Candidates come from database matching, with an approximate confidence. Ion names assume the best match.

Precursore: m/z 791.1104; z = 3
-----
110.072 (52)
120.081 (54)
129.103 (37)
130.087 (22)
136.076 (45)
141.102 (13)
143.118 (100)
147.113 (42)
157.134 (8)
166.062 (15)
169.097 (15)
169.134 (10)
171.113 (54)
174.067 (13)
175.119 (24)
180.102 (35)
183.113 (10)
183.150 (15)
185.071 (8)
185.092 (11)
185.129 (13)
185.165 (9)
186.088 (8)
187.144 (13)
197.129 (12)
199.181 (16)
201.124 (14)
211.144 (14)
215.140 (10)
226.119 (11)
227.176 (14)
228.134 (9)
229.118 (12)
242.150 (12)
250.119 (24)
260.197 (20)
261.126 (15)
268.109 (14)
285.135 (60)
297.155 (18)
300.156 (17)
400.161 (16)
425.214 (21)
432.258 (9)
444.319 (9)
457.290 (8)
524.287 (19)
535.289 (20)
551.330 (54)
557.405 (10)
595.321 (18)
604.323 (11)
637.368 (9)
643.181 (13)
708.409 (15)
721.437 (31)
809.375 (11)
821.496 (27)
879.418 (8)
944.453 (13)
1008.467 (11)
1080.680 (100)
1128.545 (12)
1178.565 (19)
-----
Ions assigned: Imm-H 110.072 | y1-H2O 129.103 | y1-NH3 130.087 | a2 143.118 | y1 147.113 | b2 171.113 | y3 2+ 187.144 | y2 260.197 | PAQ internal 297.155 | b3 300.156 | PAQQ internal 425.214 | y4 444.319 | PAQQV internal 524.287 | y5 557.405 | PHIANA internal 604.323 | PAQQVL internal 637.368 | y10 1080.680 | b12 1178.565
Match: AVEAGM[+15.9949]PHIANALPAQQVLALLK
Reliability: probable
Monoisotopic mass: 2370.3093 Da | Precursor mass error: +0.0 ppm | Species: Spodoptera frugiperda | Measured neutral mass: 2370.309 Da | Order not shown by the fragments: A1-V2, A4-A12, P14-V18

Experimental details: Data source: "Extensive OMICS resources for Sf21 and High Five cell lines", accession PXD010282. The study's record names Spodoptera frugiperda and Trichoplusia ni. Recorded for this sample: strain: Sf21; material: cells; extract: tryptic peptides, high pH reversed-phase prefractionated; method: MaxQuant Andromeda peak list, HCD FTMS. Enzyme used for proteolysis: trypsin. Note that fragments of known charge are reported as if singly charged.